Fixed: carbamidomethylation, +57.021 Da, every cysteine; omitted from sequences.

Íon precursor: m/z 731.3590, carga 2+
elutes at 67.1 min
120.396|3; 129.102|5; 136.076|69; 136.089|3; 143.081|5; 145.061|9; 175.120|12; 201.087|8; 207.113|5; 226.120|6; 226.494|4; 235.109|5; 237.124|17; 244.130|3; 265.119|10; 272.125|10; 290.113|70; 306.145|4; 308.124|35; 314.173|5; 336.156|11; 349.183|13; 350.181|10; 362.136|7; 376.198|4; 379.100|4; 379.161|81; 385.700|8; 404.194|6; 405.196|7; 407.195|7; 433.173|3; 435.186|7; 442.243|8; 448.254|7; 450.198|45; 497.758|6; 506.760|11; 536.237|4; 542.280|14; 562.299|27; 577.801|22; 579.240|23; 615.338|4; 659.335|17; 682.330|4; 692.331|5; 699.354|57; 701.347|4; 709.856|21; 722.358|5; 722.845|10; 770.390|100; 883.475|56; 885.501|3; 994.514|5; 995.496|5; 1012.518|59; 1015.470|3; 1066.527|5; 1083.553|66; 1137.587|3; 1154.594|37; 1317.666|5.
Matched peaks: 136.076: Y immonium, 143.081: int. AA, 145.061: b1, 175.120: y1, 201.087: int. AE, 207.113: int. YA-CO, 235.109: int. YA, 272.125: int. AAE, 290.113: b2-H2O, 306.145: int. YAA, 308.124: b2, 314.173: int. AEI, 349.183: y3, 350.181: y6²⁺, 379.161: b3, 385.700: y7²⁺, 435.186: int. YAAE, 442.243: y8²⁺, 448.254: y4, 450.198: b4, 497.758: y9-H2O²⁺, 506.760: y9²⁺, 542.280: y10²⁺, 562.299: y5, 577.801: y11²⁺, 579.240: b5, 659.335: y12²⁺, 682.330: y6-NH3, 692.331: b6, 699.354: y6, 722.358: parent-H2O²⁺, 722.845: parent-NH3²⁺, 770.390: y7, 883.475: y8, 994.514: y9-H2O, 995.496: y9-NH3, 1012.518: y9, 1066.527: y10-NH3, 1083.553: y10, 1154.594: y11, 1317.666: y12
Rank 1: [+43.0058]-TYAAEIAHNVSSR [0.90]
Chemical formula: C61H96N20O22
Error: +1.8 ppm
Share of listed intensity explained: 87%
Protein: 60S ribosomal protein L32 (RPL32, A0ABP0B1L0)
Precursor neutral mass: 1460.703 Da

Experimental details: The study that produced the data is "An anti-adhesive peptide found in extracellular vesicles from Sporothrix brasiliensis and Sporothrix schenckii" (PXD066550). The material is from Sporothrix sp. The digesting enzyme was trypsin. Fragmentation was carried out by HCD, with Orbitrap Exploris 480 as the instrument.